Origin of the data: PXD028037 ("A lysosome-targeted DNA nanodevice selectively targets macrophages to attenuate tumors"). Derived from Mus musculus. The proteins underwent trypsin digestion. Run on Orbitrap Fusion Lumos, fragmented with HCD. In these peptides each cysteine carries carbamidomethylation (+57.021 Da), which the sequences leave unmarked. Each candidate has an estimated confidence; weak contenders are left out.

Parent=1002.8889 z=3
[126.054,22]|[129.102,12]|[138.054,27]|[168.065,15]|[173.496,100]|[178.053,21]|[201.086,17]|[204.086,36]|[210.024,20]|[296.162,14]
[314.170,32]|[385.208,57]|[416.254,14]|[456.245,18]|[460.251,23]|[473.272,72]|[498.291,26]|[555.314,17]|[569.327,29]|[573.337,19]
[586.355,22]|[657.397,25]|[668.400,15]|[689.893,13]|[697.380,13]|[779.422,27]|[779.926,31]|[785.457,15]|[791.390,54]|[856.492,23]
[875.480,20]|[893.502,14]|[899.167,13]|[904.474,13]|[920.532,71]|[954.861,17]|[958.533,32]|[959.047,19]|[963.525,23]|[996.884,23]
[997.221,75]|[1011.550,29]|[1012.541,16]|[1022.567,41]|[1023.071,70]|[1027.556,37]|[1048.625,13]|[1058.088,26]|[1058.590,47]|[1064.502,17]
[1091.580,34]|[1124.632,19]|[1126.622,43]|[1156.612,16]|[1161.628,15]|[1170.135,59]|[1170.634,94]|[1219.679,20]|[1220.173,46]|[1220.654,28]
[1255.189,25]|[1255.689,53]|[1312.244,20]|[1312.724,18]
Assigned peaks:
  1170.634 b13-H2O
  997.221 prec-NH3 3+
  920.532 y9
  1023.071 y21 2+ iso1
  1170.135 y24 2+
  385.208 b4
  1255.689 y26 2+ iso1
  1058.590 y22 2+ iso1
  1220.173 y25 2+ iso1
  1126.622 y23 2+
  1022.567 y21 2+
  1091.580 b12
  958.533 y19 2+
  314.170 b3
  779.926 b17 2+ iso1
  569.327 b6
  779.422 b17 2+
  1058.088 y22 2+
  498.291 b5
  1255.189 y26 2+
  996.884 prec-H2O 3+
  963.525 b10
  460.251 y5
  1219.679 y25 2+
  573.337 y6
  201.086 b2
  1161.628 y24-NH3 2+
  668.400 b7
  296.162 b3-H2O
  689.893 y13 2+
  1048.625 y10
  129.102 y1-H2O
Top candidate: EALAIAVSHAGAPIANAATQTKPLHIGNAAK 98%
Chemical formula: C132H220N40O40
Bonds covered: 16 of 30
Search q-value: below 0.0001
Protein match: Cis-aconitate decarboxylase (Acod1, P54987)
Species: Mus musculus
Observed mass: 3005.645 Da
Stretches of unproven order: E1-A2, G11-A12, P13-A17, T19-T21, P23-H25, G27-K31